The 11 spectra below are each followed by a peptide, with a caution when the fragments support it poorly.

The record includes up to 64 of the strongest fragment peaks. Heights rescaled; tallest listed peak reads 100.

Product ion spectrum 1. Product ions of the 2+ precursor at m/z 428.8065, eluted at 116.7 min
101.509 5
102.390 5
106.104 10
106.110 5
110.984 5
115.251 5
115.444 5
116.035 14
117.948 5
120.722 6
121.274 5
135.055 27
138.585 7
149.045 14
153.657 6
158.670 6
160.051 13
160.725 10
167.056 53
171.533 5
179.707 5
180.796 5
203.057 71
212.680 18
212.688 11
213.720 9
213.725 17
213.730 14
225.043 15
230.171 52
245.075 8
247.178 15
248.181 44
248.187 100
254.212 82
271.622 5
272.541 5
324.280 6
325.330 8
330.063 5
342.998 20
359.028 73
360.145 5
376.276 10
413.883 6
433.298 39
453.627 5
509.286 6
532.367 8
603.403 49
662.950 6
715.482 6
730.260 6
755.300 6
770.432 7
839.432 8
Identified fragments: none
Putative peptide: no confident match

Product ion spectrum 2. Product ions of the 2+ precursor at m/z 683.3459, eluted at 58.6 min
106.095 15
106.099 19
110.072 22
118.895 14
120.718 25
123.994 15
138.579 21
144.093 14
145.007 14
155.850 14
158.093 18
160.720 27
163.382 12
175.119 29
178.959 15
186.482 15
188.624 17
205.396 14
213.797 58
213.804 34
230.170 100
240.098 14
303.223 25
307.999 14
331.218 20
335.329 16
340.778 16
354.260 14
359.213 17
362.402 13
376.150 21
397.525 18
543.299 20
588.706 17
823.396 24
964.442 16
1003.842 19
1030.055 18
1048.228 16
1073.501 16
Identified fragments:
y1 +R: 175.12
y6: 823.40
b1 +[+229.1629]-T: 331.22
b3 +PD: 543.30
b6 +YEE: 964.44
y1-NH3: 158.09
a1: 303.22
intact tag: 230.17
Putative peptide: [+229.1629]-TPDYEEQVR
Chance of being right: 0.55
Other candidates: none close

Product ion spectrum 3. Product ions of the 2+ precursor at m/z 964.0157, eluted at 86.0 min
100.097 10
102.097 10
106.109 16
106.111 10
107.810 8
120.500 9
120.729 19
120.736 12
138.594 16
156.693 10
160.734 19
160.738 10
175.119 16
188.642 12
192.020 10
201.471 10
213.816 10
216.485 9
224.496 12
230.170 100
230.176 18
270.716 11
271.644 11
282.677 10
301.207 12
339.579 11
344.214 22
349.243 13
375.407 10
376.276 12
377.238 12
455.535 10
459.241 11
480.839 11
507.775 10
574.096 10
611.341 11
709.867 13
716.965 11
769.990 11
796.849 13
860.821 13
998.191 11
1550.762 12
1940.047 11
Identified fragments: none
Putative peptide: no peptide assigned

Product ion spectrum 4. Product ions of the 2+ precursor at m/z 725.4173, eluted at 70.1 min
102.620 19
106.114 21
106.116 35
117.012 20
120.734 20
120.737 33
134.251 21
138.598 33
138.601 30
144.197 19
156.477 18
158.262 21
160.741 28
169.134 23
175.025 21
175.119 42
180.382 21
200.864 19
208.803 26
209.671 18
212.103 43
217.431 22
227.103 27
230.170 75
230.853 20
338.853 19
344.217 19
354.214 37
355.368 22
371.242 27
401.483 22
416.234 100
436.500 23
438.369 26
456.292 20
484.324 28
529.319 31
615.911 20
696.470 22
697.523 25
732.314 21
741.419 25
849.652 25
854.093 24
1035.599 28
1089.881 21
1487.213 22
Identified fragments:
y1 +R: 175.12
y3 +PV: 371.24
y4 +I: 484.32
b2 +[+229.1629]-AD: 416.23
b3 +I: 529.32
y3-NH3: 354.21
intact tag: 230.17
Putative peptide: [+229.1629]-ADIPNPEIPVR
Chance of being right: 0.75
Other candidates: none close

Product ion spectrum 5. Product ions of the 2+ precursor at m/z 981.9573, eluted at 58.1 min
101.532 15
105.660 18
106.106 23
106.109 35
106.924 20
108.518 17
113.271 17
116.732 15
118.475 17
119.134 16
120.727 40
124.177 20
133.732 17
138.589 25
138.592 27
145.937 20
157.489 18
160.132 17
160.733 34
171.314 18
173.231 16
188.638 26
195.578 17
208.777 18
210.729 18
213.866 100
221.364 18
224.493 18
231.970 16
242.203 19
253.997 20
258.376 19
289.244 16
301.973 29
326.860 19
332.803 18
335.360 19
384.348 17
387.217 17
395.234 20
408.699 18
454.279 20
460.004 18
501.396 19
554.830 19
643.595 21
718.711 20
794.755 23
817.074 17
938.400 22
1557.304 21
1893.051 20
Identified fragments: none
Putative peptide: unidentified

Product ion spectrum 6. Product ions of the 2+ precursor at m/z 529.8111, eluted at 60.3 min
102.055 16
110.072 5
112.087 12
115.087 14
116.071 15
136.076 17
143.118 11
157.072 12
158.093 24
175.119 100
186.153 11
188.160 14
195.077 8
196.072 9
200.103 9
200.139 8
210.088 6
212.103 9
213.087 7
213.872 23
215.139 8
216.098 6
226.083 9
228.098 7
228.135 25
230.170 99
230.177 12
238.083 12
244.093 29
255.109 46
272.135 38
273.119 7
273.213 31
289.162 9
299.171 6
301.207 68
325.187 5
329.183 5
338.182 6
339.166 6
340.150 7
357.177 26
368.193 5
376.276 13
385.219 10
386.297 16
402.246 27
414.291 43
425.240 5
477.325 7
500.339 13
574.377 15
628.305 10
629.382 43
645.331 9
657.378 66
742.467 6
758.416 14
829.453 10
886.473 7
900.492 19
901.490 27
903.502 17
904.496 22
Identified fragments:
y1 +R: 175.12
y2 +N: 289.16
y3 +L: 402.25
y5 +NE: 645.33
y6 +I: 758.42
b1 +[+229.1629]-A: 301.21
b2 +I: 414.29
b4 +NE: 657.38
y1-NH3: 158.09
y2-NH3: 272.14
y3-NH3: 385.22
y5-NH3: 628.31
a1: 273.21
a2: 386.30
a3: 500.34
a4: 629.38
int. INE-H2O: 339.17
int. INE: 357.18
imm E: 102.06
imm R-NH3: 112.09
intact tag: 230.17
Putative peptide: [+229.1629]-AINELNR
Chance of being right: 0.65
Other candidates: none close

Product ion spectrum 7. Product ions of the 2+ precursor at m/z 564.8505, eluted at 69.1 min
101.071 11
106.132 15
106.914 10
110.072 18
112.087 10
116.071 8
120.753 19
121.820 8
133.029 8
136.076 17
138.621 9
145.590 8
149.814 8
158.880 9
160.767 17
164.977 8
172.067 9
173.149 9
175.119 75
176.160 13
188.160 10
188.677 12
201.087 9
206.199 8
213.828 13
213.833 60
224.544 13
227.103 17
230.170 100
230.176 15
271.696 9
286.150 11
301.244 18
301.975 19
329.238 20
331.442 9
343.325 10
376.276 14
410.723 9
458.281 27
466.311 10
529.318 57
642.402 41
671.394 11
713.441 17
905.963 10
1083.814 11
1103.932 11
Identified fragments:
y1 +R: 175.12
b1 +[+229.1629]-V: 329.24
b2 +E: 458.28
b3 +A: 529.32
b4 +I: 642.40
b5 +A: 713.44
y2-NH3: 286.15
a1: 301.24
imm Q: 101.07
imm R-NH3: 112.09
intact tag: 230.17
Putative peptide: [+229.1629]-VEAIALQR
Chance of being right: 0.80
Other candidates: none close

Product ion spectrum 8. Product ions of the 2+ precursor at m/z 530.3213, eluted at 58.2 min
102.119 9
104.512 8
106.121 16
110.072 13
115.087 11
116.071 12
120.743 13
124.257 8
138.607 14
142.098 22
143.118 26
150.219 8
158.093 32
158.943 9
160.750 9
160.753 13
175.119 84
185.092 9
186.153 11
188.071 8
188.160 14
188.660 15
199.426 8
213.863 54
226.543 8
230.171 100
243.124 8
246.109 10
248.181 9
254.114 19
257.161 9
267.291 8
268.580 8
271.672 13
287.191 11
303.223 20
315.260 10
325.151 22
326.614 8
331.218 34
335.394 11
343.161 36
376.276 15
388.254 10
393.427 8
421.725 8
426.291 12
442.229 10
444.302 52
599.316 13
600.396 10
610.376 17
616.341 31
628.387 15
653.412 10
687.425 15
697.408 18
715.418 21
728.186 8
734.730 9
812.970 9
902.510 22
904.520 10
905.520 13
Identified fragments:
y1 +R: 175.12
y6: 616.34
b1 +[+229.1629]-T: 331.22
b2 +L: 444.30
b4 +PS: 628.39
b5 +S: 715.42
y1-NH3: 158.09
y2-NH3: 257.16
y6-NH3: 599.32
b2-H2O: 426.29
b4-H2O: 610.38
b5-H2O: 697.41
a1: 303.22
a4: 600.40
a5: 687.43
int. SSA: 246.11
int. PSSA: 343.16
int. PSSAV: 442.23
intact tag: 230.17
Putative peptide: [+229.1629]-TLPSSAVR
Chance of being right: 0.70
Other candidates: none close

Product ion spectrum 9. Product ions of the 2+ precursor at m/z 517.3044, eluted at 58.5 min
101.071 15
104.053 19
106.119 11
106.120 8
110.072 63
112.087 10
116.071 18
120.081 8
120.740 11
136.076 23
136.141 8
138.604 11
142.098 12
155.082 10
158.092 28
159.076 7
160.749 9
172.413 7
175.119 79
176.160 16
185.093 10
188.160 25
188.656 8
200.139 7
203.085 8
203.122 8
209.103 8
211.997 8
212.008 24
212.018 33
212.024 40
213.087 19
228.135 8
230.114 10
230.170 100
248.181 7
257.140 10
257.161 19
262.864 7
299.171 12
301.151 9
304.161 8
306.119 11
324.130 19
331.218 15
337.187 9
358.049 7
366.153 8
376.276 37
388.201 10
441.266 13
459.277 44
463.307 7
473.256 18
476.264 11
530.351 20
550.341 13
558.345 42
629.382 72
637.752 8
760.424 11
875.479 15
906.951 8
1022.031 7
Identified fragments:
y1 +R: 175.12
y4 +AMV: 476.26
b1 +[+229.1629]-T: 331.22
b2 +Q: 459.28
b3 +V: 558.35
b4 +A: 629.38
b5 +M: 760.42
y1-NH3: 158.09
y2-NH3: 257.16
y3-NH3: 388.20
b2-H2O: 441.27
a3: 530.35
int. QVA: 299.17
imm Q: 101.07
imm M: 104.05
imm R-NH3: 112.09
intact tag: 230.17
Putative peptide: [+229.1629]-TQVAMVR
Chance of being right: 0.85
Other candidates: none close
Elemental formula: C41[13C]4H81N12[15N]O12S
Intensity explained: 45%

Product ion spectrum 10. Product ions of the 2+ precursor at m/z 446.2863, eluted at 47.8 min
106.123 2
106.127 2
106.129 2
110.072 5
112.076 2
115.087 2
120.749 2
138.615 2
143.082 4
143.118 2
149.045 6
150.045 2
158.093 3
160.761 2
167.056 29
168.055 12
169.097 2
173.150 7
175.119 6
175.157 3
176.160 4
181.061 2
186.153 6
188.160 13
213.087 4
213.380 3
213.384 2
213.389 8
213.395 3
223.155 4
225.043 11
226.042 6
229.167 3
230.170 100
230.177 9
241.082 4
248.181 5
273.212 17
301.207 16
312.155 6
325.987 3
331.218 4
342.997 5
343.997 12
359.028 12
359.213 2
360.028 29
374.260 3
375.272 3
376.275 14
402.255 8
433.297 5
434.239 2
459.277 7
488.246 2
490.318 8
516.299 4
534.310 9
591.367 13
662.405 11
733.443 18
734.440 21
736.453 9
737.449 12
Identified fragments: none
Putative peptide: no reliable match

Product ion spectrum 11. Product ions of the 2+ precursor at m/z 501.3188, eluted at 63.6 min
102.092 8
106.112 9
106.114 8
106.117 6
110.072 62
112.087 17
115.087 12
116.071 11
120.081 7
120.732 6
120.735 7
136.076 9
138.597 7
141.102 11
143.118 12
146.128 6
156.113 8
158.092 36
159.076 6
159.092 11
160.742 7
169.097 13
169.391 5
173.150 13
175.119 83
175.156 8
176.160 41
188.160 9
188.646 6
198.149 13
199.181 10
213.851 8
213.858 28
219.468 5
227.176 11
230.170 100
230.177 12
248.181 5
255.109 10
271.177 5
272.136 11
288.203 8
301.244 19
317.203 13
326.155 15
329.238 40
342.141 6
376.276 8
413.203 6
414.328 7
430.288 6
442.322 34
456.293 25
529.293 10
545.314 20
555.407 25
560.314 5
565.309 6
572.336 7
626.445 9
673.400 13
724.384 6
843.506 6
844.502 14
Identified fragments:
y1 +R: 175.12
y5: 560.31
y6 +I: 673.40
b1 +[+229.1629]-V: 329.24
b2 +I: 442.32
b3 +L: 555.41
b4 +A: 626.45
y1-NH3: 158.09
y2-NH3: 272.14
a1: 301.24
a2: 414.33
imm R-NH3: 112.09
intact tag: 230.17
Putative peptide: [+229.1629]-VILASNR
Chance of being right: 0.55
Other candidates: none close

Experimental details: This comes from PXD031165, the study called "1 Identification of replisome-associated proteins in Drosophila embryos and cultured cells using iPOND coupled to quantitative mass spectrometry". Sample organism: Drosophila melanogaster. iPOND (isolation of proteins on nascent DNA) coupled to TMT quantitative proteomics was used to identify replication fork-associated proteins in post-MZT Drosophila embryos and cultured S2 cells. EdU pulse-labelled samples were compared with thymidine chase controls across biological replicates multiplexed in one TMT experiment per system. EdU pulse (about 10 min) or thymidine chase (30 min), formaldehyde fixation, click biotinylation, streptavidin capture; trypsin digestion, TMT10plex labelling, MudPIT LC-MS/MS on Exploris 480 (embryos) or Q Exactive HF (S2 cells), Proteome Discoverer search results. Sample conditions: material: whole embryos; time: 3-5 h after egg laying (post-MZT); extract: iPOND streptavidin pull-down of EdU-labelled nascent chromatin; multiplexed conditions: EdU pulse and thymidine chase replicates. Proteins were digested with trypsin. The data were collected using HCD fragmentation.